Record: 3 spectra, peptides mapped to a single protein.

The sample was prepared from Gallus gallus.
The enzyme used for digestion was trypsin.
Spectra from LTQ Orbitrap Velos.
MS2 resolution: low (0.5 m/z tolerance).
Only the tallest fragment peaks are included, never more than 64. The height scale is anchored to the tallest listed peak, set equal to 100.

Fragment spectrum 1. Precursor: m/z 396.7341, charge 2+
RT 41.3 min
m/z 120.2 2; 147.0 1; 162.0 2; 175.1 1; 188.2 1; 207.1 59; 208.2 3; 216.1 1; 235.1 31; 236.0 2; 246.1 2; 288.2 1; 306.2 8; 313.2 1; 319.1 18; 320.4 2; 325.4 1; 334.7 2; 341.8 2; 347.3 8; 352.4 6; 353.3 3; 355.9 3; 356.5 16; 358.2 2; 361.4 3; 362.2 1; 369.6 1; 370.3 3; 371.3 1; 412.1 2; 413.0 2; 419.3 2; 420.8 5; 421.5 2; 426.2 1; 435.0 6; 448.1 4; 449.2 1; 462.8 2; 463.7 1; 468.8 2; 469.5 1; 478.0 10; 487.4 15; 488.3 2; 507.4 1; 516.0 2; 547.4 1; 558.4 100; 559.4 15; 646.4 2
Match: SFALQVK
Est. probability: 98%
Other contenders: none
Peak assignments: immonium F at 120.2; a2+ at 207.1; b2+ at 235.1; b3+ at 306.2; y4+ at 487.4; y4+ 13C at 488.3; y5+ at 558.4; y5+ 13C at 559.4

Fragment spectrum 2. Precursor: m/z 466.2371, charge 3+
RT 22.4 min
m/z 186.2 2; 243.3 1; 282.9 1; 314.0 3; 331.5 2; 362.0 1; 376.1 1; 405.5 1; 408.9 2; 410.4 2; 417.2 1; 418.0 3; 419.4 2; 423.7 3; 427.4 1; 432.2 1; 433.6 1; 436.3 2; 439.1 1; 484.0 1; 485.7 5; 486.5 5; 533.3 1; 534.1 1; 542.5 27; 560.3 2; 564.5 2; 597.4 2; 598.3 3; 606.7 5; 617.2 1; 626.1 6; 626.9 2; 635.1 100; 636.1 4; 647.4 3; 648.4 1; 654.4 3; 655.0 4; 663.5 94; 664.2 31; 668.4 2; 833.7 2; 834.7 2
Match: AGGQIHWSQTPSK
Est. probability: 99%
Other contenders: none
Peak assignments: b3+ at 186.2; y8++ at 485.7; y9++ at 542.5; y5+ at 560.3; y10-H2O++ at 597.4; y10++ at 606.7; y11++ at 635.1; y6+ at 647.4; y6+ 13C at 648.4; y12-H2O++ at 654.4; y12++ at 663.5; y7+ at 833.7

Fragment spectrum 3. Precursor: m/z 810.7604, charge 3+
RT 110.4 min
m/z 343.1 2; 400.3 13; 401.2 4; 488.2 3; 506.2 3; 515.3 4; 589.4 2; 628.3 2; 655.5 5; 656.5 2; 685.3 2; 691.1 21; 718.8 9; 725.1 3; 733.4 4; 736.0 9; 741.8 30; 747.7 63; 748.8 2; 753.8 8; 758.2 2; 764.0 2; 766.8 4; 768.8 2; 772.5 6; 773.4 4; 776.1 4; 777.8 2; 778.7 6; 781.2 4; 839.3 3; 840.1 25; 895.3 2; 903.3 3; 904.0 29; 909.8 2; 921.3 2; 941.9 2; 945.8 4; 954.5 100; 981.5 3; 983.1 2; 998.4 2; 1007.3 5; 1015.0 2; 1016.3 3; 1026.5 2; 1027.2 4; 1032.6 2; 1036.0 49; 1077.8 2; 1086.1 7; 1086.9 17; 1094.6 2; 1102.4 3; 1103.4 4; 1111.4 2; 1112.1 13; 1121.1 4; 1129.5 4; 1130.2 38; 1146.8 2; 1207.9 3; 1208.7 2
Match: ATSTYTQALLAYTFALAKDPQR
Est. probability: 99%
Other contenders: none
Peak assignments: y3+ at 400.3; y3+ 13C at 401.2; b5-H2O+ at 506.2; y4+ at 515.3; y11++ at 655.5; y12++ at 691.1; y19-H2O+++ or y19-NH3+++ at 718.8; y13++ at 747.7; y20+++ at 753.8; y17++ at 954.5; b19++ at 1016.3; b10-H2O+ at 1032.6; y18++ at 1036.0; y19++ at 1086.1

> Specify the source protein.
Alpha-2-macroglobulin like 1 (A2ML1, A0A8V0ZQ48).

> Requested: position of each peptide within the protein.
ATSTYTQALLAYTFALAKDPQR (706-727), AGGQIHWSQTPSK (742-754), SFALQVK (901-907).

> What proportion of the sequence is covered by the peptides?
The coverage comes to 42 of 1028 residues, or 4%.